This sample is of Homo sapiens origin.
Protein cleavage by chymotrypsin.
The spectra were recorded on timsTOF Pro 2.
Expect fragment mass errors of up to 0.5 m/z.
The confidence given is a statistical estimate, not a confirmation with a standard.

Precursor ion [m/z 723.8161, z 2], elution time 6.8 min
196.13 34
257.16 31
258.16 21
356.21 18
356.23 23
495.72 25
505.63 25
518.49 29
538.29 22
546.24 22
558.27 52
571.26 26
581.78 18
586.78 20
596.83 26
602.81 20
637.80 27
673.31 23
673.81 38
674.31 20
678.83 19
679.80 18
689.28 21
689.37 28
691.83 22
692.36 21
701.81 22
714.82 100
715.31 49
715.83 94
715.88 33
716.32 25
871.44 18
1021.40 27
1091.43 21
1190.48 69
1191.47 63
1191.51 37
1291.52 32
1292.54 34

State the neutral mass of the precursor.
1445.618 Da = 2 × (m/z − 1.00728).

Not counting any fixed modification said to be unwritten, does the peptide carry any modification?
Yes, specifically carbamidomethylation on C4.

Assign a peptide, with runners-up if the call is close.
TTEC[Carbamidomethyl]ENREAVTH
Match probability: 0.99
Could also be: none in contention

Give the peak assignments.
257.16: y(2)
356.23: y(3)
538.29: y(5)-H2O
546.24: b(9)++
558.27: y(9)++
673.31: y(11)++
714.82: precursor-H2O++
1091.43: b(9)
1190.48: b(10)
1191.47: b(10) isotope
1291.52: b(11)

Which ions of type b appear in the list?
b9, b10 and b11.

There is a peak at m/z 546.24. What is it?
The annotation at m/z 546.24 is b(9)++, which stands for the first 9 residues (TTECENREA), charge 2+.